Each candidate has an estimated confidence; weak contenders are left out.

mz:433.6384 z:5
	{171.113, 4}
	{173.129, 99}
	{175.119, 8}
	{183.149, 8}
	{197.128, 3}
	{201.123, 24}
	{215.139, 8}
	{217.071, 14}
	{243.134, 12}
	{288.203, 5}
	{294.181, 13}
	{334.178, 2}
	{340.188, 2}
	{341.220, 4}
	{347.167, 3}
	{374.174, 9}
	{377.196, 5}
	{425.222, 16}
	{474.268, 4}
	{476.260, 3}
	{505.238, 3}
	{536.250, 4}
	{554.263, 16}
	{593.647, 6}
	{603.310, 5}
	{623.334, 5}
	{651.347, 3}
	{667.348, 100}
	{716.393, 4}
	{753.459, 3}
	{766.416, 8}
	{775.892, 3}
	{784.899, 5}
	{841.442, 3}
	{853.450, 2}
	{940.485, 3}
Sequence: GLSKPLEELEKSHLEGELR
Confidence in the match: 0.90
Calculated mass: 2163.1535 Da | Precursor mass error: +1.0 ppm | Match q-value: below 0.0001 | Species: Mus musculus | Precursor neutral mass: 2163.156 Da
Identified fragments: 175.12 y1 | 593.65 y15³⁺ | 288.20 y2 | 784.90 y13²⁺ | 603.31 y5 | 474.27 y4 | 716.39 y6 | 171.11 b2 | 841.44 y14²⁺ | 940.49 y8 | 775.89 y13-H2O²⁺ | 853.45 y7
Likely interfering peptide: TVIEMFK, 2+, precursor 434.24. Ions: 201.12 b2 | 294.18 y2 | 425.22 y3 | 554.26 y4 | 667.35 y5 | 766.42 y6

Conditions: Sample origin: Mus musculus. Conditions of this sample: material: nuclear extract; extract: GFP-trap immunoprecipitate. Protein digestion was performed with trypsin. Fragmentation by HCD; spectra measured on Q Exactive HF-X.